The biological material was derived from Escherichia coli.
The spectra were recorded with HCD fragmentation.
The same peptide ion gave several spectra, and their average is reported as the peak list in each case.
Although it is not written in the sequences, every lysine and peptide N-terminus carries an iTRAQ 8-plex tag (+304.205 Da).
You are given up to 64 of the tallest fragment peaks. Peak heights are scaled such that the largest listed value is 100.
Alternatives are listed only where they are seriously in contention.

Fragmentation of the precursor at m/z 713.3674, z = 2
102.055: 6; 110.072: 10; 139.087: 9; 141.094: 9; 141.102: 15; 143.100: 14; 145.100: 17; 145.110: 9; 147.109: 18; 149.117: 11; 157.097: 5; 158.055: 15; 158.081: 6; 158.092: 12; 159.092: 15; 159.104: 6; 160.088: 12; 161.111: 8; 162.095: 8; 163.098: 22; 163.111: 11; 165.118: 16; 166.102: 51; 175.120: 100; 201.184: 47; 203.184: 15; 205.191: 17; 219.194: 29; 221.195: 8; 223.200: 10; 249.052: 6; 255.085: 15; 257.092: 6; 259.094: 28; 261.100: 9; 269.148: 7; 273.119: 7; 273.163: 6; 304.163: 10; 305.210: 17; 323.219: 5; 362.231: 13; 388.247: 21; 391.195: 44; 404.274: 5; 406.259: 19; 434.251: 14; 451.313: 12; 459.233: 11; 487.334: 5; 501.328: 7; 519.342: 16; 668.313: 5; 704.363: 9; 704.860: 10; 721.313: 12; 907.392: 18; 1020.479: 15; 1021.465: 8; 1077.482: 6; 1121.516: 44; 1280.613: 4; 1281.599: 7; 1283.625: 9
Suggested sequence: TLWNTDTDR
Chance of being right: 0.99
PTMs: only the fixed ones
Formula: C54[13C]7H96N17[15N]O21
Monoisotopic mass: 1424.7203 Da
Cleavages seen: 5 of 8
Source protein: Lipopolysaccharide export system permease protein LptF (lptF, P0AF98)
Species: Escherichia coli
Peak assignments: 158.09 = y1-NH3, 159.09 = immonium W, 175.12 = y1, 273.12 = y2-NH3, 305.21 = cleaved tag, 391.20 = y3, 406.26 = b1, 519.34 = b2, 704.36 = precursor-H2O 2+, 704.86 = precursor-NH3 2+, 721.31 = y6, 907.39 = y7, 1020.48 = y8